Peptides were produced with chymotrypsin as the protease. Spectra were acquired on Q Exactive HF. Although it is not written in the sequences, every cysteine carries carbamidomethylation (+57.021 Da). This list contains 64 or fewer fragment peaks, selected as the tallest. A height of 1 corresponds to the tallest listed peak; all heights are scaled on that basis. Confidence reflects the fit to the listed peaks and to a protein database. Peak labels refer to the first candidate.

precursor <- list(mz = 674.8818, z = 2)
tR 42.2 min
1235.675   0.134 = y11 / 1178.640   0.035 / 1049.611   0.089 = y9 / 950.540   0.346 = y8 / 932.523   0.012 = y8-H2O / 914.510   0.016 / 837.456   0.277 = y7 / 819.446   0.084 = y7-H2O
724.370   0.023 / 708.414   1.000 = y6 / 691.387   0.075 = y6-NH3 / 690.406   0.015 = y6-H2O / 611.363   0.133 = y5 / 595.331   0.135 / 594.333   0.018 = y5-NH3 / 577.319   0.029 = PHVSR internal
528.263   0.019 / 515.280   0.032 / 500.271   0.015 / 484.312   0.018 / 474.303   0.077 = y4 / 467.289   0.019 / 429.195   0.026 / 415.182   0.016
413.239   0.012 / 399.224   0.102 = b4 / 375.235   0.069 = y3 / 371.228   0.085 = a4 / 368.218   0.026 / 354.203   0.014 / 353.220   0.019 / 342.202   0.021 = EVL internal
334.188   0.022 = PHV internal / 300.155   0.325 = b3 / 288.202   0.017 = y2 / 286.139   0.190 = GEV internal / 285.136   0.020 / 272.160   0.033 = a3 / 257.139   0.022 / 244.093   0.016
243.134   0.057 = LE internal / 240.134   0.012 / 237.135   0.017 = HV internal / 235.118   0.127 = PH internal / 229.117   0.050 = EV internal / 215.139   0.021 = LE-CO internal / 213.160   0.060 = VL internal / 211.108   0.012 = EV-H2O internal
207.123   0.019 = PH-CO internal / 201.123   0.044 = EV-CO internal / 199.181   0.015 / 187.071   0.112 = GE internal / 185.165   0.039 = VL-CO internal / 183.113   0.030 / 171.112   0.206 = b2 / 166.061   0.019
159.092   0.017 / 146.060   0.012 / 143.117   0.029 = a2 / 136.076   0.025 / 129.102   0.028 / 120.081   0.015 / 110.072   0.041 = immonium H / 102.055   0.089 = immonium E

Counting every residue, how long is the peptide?
The peptide is 12 residues long.

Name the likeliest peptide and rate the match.
IGEVLEPHVSRL [very high, 99%]

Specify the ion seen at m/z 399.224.
The ion observed at m/z 399.224 is b4. It represents the first 4 residues (IGEV), charge 1+.